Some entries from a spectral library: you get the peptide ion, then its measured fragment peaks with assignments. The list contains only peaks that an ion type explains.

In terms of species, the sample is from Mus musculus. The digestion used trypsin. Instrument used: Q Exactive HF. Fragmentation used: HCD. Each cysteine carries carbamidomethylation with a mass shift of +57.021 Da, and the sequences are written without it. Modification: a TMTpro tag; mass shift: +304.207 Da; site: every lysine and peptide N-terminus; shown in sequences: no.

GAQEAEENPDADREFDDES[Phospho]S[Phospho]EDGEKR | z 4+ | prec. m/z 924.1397
175.119 ... 52 <y(1)>
304.215 ... 47 <y(2)++>
362.236 ... 19 <b(1)>
397.247 ... 100 <y(4)++>
433.274 ... 33 <b(2)>
454.760 ... 25 <y(5)++>
561.333 ... 34 <b(3)>
690.376 ... 46 <b(4)>
761.414 ... 21 <b(5)>
793.487 ... 28 <y(4)>
890.454 ... 21 <b(6)>
1019.493 ... 18 <b(7)>
1039.965 ... 23 <b(16)++>
1097.480 ... 28 <b(17)++>
1133.545 ... 23 <b(8)>
1345.622 ... 16 <b(10)>
Conf.: 99%

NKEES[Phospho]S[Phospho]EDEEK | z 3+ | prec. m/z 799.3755
305.215 ... 78 <whole tag>
419.258 ... 34 <b(1)>
451.321 ... 100 <y(1)>
490.805 ... 27 <b(3)++>
555.327 ... 39 <b(4)++>
580.364 ... 28 <y(2)>
589.837 ... 15 <b(5)-H3PO4++>
691.396 ... 30 <y(3)-H2O>
709.406 ... 49 <y(3)>
824.427 ... 17 <y(4)>
1022.505 ... 18 <y(6)-H3PO4>
Conf.: 99%

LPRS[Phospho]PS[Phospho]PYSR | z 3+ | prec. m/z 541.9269
158.093 ... 12 <y(1)-NH3>
175.119 ... 43 <y(1)>
254.161 ... 12 <int(PR)>
262.151 ... 14 <y(2)>
305.215 ... 17 <whole tag>
336.230 ... 37 <b(3)++>
370.741 ... 84 <b(4)-H3PO4++>
390.304 ... 19 <a(1)>
418.299 ... 79 <b(1)>
419.729 ... 11 <b(4)++>
502.767 ... 14 <b(6)-H3PO4++>
505.241 ... 11 <y(4)-NH3>
522.268 ... 100 <y(4)>
688.342 ... 78 <y(6)-H3PO4>
Conf.: 99%